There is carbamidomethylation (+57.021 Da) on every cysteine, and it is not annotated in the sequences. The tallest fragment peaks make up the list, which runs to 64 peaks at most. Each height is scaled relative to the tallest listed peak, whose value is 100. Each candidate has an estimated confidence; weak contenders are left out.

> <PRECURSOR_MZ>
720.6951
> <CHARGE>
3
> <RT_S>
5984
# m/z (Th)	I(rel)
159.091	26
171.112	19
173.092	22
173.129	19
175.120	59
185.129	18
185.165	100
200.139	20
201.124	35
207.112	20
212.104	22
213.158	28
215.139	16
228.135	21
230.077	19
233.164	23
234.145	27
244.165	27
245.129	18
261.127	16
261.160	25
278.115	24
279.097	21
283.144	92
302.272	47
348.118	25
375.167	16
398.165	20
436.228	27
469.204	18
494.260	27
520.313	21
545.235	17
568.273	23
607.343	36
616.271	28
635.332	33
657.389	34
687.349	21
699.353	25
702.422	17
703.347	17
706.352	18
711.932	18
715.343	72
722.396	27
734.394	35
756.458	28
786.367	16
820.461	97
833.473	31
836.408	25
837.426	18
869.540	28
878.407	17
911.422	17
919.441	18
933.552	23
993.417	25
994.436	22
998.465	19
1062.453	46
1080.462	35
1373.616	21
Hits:
- FPNADAVYDSFLVNLM(ox)ISK [confident, 98%]
Modified residues: oxidation on M16; Chemical formula: C99H150N22O30S; Mass error: +1.2 ppm; Intensity explained: 36%; Bond coverage: 12 of 18; Protein: Ribosomal protein S7 (rps7, D1J726); Taxon: Ectocarpus siliculosus
What each peak is: 234.145 -> y2, 245.129 -> b2, 375.167 -> internal NLM(ox), 398.165 -> internal PNAD, 469.204 -> internal PNADA, 494.260 -> y4, 545.235 -> b5, 568.273 -> internal PNADAV, 607.343 -> y5, 616.271 -> b6, 657.389 -> y6-CH4SO, 687.349 -> a7, 715.343 -> b7, 756.458 -> y7-CH4SO, 820.461 -> y7, 869.540 -> y8-CH4SO, 878.407 -> b8, 933.552 -> y8, 993.417 -> b9, 1062.453 -> b10-H2O, 1080.462 -> b10

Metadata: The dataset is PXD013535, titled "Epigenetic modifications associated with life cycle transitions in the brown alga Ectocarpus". The sample was prepared from Ectocarpus siliculosus. Sample conditions: strain: Ec32; material: histones from isolated nuclei; extract: acid-extracted histones, SDS-PAGE gel band, protease digest. Proteolysis was carried out with trypsin. The instrument was Q Exactive HF-X, and the fragmentation method was HCD.